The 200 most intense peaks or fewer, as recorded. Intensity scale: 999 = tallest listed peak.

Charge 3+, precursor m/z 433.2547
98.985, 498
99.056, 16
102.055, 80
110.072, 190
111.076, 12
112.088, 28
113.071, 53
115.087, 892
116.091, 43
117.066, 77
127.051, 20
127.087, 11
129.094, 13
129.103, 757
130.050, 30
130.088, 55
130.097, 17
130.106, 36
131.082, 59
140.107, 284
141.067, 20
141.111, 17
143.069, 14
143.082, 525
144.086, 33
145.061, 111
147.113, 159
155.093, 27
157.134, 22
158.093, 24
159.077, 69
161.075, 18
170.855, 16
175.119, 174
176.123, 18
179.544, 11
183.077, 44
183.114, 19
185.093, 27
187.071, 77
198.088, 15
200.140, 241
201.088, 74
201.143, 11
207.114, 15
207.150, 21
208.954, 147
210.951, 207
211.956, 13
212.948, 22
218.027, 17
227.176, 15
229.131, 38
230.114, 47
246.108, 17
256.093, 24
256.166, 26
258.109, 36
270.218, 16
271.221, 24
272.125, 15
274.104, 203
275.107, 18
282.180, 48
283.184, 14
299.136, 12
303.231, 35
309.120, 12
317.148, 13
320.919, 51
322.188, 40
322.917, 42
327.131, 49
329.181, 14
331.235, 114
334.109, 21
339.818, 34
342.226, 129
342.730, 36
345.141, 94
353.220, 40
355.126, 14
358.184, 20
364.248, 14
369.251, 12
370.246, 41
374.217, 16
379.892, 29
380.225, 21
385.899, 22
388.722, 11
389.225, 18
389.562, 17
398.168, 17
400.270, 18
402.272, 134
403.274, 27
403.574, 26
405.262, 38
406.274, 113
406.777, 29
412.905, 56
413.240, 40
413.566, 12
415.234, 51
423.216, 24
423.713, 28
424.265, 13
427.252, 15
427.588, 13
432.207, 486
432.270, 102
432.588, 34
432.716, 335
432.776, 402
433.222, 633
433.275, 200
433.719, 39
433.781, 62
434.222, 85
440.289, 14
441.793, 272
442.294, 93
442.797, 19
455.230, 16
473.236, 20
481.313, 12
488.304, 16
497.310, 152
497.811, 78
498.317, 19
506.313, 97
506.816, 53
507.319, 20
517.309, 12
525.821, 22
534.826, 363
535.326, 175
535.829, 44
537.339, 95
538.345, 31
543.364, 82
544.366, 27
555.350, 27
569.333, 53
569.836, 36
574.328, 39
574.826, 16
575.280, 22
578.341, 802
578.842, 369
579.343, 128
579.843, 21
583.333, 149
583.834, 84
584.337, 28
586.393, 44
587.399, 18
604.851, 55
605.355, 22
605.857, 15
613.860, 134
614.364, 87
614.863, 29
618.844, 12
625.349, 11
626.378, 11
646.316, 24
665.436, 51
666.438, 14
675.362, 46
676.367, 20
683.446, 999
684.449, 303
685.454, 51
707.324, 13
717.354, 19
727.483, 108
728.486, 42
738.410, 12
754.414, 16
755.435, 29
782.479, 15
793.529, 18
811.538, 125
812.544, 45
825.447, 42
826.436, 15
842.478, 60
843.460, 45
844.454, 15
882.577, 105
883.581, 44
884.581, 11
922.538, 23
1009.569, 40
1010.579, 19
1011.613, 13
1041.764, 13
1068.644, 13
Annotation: 147.11 [y1 +K], 331.24 [y2 +K(+56.03)], 402.27 [y3 +A], 586.39 [y4 +K(+56.03)], 683.45 [y5 +P], 342.23 [y5 2+], 811.54 [y6 +K], 406.27 [y6 2+], 882.58 [y7 +A], 441.79 [y7 2+], 1011.61 [y8 +E], 506.31 [y8 2+], 1068.64 [y9 +G], 534.83 [y9 2+], 578.34 [y10 2+ +S], 385.90 [y10 3+], 613.86 [y11 2+ +A], 143.08 [b2 +AA], 230.11 [b3 +S], 129.10 [y1-H2O], 130.09 [y1-NH3], 497.31 [y8-H2O 2+], 525.82 [y9-H2O 2+], 569.33 [y10-H2O 2+], 604.85 [y11-H2O 2+], 398.17 [b5-H2O], 115.09 [a2], 427.25 [prec-H2O 3+], 117.07 [internal SG-CO], 127.05 [internal SG-H2O], 131.08 [internal AS-CO], 141.07 [internal AS-H2O], 145.06 [internal SG], 159.08 [internal AS], 183.08 [internal EA-H2O], 187.07 [internal GE], 200.14 [internal AK], 201.09 [internal EA], 256.09 [internal SGE-H2O], 256.17 [internal K(+56.03)A], 258.11 [internal GEA], 274.10 [internal SGE], 282.18 [internal PK(+56.03)], 329.18 [internal EAK], 345.14 [internal ASGE], 353.22 [internal PK(+56.03)A], 440.29 [internal K(+56.03)AK(+56.03)], 481.31 [internal AKPK(+56.03)], 537.34 [internal PK(+56.03)AK(+56.03)], 102.06 [E immonium], 116.09 [a2 M+1], 144.09 [b2 M+1], 201.14 [internal AK M+1], 275.11 [internal SGE M+1], 283.18 [internal PK(+56.03) M+1], 342.73 [y5 2+ M+1], 403.27 [y3 M+1], 406.78 [y6 2+ M+1], 427.59 [prec-H2O 3+ M+1], 442.29 [y7 2+ M+1], 442.80 [y7 2+ M+2], 497.81 [y8-H2O 2+ M+1], 498.32 [y8-H2O 2+ M+2], 506.82 [y8 2+ M+1], 507.32 [y8 2+ M+2], 535.33 [y9 2+ M+1], 535.83 [y9 2+ M+2], 538.35 [internal PK(+56.03)AK(+56.03) M+1], 569.84 [y10-H2O 2+ M+1], 578.84 [y10 2+ M+1], 579.34 [y10 2+ M+2], 579.84 [y10 2+ M+3], 587.40 [y4 M+1], 605.36 [y11-H2O 2+ M+1], 605.86 [y11-H2O 2+ M+2], 614.36 [y11 2+ M+1], 614.86 [y11 2+ M+2], 684.45 [y5 M+1], 685.45 [y5 M+2], 812.54 [y6 M+1], 883.58 [y7 M+1], 884.58 [y7 M+2]
First choice: AASGEAKPK(+56.03)AK(+56.03)K
Reliability: 0.90
Formula: C57H100N16O18; Error: +1.6 ppm; Intensity explained: 59%; Bonds covered: 11 of 11

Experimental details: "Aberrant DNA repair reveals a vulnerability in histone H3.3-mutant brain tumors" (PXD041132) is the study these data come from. Sample: Homo sapiens. Experimental condition: strain: U2OS; material: cells (histone gel bands from total extract). The digestion used trypsin. Note that the data were acquired on Q Exactive HF with HCD fragmentation.